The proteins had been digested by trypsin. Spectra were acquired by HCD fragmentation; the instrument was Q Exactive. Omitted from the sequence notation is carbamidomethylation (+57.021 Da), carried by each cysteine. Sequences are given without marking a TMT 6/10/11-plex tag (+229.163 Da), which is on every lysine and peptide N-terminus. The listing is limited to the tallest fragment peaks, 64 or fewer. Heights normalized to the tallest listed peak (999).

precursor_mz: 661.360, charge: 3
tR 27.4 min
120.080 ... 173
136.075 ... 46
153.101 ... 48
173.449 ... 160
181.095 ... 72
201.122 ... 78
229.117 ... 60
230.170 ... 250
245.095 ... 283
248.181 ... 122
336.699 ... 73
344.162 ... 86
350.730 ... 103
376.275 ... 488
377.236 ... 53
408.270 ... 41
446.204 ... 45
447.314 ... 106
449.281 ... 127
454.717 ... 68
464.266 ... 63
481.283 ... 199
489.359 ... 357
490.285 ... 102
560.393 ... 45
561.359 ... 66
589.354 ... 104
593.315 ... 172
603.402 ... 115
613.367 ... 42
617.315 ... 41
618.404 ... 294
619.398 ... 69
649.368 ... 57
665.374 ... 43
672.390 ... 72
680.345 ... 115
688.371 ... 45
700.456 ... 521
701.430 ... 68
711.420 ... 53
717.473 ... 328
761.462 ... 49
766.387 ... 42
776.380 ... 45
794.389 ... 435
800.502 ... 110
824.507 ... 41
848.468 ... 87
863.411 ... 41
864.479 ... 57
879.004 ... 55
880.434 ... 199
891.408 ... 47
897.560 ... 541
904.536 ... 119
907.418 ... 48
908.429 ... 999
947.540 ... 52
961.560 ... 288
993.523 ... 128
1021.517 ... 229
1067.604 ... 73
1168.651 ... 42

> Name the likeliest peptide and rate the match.
FSESNNIPM[+15.9949]VELK (0.99)

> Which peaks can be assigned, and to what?
376.275,y1
489.359,y2
618.404,y3
717.473,y4
961.560,y6
481.283,y6++
377.236,b1
464.266,b2
593.315,b3
680.345,b4
794.389,b5
908.429,b6
1021.517,b7
350.730,y4-NH3++
897.560,y6-CH4SO
449.281,y6-CH4SO++
776.380,b5-H2O
891.408,b6-NH3
880.434,a6
993.523,a7
201.122,int VE-CO
229.117,int VE
245.095,int PM[+15.9949]
344.162,int PM[+15.9949]V
120.080,immonium F
230.170,intact tag

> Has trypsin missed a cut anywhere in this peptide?
No missed cleavages.